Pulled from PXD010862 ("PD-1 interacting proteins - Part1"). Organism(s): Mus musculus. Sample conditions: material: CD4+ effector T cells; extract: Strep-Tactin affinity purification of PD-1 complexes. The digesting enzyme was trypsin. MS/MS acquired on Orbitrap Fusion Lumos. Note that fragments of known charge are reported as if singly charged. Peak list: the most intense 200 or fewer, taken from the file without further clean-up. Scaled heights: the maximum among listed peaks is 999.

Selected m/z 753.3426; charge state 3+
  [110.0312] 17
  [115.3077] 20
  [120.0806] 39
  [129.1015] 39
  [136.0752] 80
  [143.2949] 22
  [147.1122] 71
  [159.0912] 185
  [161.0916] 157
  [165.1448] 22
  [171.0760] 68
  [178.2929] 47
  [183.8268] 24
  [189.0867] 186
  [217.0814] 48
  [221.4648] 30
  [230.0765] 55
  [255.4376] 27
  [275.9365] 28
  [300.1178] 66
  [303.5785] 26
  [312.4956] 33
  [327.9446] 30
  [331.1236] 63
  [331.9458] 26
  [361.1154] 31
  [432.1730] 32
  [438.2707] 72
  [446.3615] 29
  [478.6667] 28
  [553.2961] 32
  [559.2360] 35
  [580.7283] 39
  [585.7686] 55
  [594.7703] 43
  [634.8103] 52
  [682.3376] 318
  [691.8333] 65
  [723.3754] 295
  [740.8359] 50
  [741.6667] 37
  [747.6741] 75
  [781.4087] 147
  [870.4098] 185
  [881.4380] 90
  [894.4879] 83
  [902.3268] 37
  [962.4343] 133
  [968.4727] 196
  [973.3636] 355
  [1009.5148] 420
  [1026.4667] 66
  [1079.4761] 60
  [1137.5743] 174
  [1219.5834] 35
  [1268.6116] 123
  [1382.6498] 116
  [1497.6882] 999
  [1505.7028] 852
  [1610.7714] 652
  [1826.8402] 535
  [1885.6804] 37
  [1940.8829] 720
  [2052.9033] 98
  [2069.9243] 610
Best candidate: TSQ[Deamidated]NSELN[Deamidated]NMQDLVEDYKK (prob. 0.70) / TSQN[Deamidated]SELN[Deamidated]NMQDLVEDYKK (prob. 0.25)
Too few site-determining ions to place the modification firmly.
Protein: Keratin, type II cytoskeletal 2 epidermal (KRT2, P35908)
Peak annotations (top candidate):
  129.10 y1-H2O
  136.08 Imm-Y
  147.11 y1
  161.09 a2
  171.08 b2-H2O
  189.09 b2
  217.08 int SQ[Deamidated]
  230.08 int N[Deamidated]N
  300.12 b3-H2O
  331.12 int SQ[Deamidated]N
  361.12 int N[Deamidated]NM
  432.17 b4
  438.27 y3
  553.30 y4
  634.81 y10²⁺
  682.34 y5
  691.83 y11²⁺
  740.84 y12-NH3²⁺
  747.67 p-NH3³⁺
  781.41 y6
  870.41 y14²⁺
  894.49 y7
  962.43 y16-NH3²⁺
  973.36 b9-NH3
  1009.51 y8
  1026.47 y17-H2O²⁺
  1137.57 y9
  1268.61 y10
  1382.65 y11
  1497.69 y12
  1610.77 y13
  1826.84 y15
  1940.88 y16
  2052.90 y17-NH3
  2069.92 y17